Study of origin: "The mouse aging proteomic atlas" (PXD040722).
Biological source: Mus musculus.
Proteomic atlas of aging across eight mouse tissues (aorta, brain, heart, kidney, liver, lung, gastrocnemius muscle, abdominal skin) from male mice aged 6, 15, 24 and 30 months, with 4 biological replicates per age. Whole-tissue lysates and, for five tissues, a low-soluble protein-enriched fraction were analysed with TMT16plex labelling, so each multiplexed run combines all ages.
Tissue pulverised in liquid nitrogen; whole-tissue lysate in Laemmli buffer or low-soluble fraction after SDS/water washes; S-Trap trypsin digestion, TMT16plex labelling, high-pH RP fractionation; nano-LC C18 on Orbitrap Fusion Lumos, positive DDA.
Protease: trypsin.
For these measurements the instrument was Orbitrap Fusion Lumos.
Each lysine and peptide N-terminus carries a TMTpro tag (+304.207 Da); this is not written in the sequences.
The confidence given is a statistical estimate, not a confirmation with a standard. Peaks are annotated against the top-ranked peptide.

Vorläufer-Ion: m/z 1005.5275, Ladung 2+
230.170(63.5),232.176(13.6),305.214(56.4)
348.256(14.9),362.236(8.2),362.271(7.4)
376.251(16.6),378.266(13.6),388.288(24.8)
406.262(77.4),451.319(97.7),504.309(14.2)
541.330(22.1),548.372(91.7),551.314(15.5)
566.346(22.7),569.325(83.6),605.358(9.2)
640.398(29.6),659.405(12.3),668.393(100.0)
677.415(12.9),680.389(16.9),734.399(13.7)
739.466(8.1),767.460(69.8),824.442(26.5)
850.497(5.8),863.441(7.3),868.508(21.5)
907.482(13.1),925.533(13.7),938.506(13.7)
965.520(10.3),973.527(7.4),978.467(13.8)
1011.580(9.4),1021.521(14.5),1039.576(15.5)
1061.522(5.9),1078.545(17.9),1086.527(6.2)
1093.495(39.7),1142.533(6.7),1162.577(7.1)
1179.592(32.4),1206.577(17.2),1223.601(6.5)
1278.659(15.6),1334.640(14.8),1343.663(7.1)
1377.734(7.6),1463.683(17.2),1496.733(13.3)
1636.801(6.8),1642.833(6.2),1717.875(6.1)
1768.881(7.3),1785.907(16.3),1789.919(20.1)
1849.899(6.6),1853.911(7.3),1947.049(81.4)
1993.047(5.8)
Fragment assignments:
- y1 +K, 451.319
- y2 +D, 566.346
- y3 +N, 680.389
- y5 +GS, 824.442
- y8 +GNM(ox), 1142.533
- b1 +T, 406.262
- b2 +Y, 569.325
- b3 +V, 668.393
- b4 +V, 767.460
- b5 +T, 868.508
- b6 +G, 925.533
- b7 +N, 1039.576
- y6-CH4SO, 907.482
- y7-CH4SO, 1021.521
- y8-CH4SO, 1078.545
- y9-CH4SO, 1179.592
- y10-CH4SO, 1278.659
- y11-CH4SO, 1377.734
- b2-H2O, 551.314
- b5-H2O, 850.497
- a1, 378.266
- a2, 541.330
- a3, 640.398
- a4, 739.466
- a7, 1011.580
- precursor-CH4SO^2+, 973.527
- whole tag, 305.214
Leading candidate: TYVVTGNM(ox)GSNDK [secure]
PTMs: oxidation on M8 | Formula: C73[13C]14H142N18[15N]4O29S | Calculated mass: 2009.0385 Da | Precursor error: +1.0 ppm | From protein: Desmoglein-1 (DSG1, Q02413) | Residues: 391-403 | Order not fixed by the main ion series: G9-S10